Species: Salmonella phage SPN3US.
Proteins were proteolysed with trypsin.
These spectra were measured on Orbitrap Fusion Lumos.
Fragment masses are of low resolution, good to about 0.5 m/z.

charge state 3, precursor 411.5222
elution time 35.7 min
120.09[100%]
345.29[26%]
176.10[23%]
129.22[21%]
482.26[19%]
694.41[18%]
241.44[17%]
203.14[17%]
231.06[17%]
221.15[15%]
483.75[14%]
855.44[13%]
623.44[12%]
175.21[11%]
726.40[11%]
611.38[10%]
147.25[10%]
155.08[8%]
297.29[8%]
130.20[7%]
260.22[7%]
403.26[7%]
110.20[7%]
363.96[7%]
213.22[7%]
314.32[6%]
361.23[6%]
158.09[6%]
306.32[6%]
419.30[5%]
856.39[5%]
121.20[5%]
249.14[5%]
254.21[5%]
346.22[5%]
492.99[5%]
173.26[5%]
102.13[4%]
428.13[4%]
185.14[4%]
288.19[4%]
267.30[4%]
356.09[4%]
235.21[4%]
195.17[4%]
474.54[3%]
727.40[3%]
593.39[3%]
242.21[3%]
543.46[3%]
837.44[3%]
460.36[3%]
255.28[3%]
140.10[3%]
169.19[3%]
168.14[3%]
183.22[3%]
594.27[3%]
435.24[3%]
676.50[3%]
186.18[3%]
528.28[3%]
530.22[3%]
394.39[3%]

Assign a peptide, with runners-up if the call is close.
  FTEEDEHGLR (secure)

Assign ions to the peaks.
110.20  Imm-H
120.09  Imm-F
158.09  y1-NH3
175.21  y1
221.15  a2
231.06  b2-H2O
249.14  b2
288.19  y2
306.32  y5 2+
345.29  y3
482.26  y4
483.75  y8-H2O 2+
543.46  y9 2+
593.39  y5-H2O
611.38  y5
726.40  y6
727.40  y6 M+1
837.44  y7-H2O
855.44  y7
856.39  y7 M+1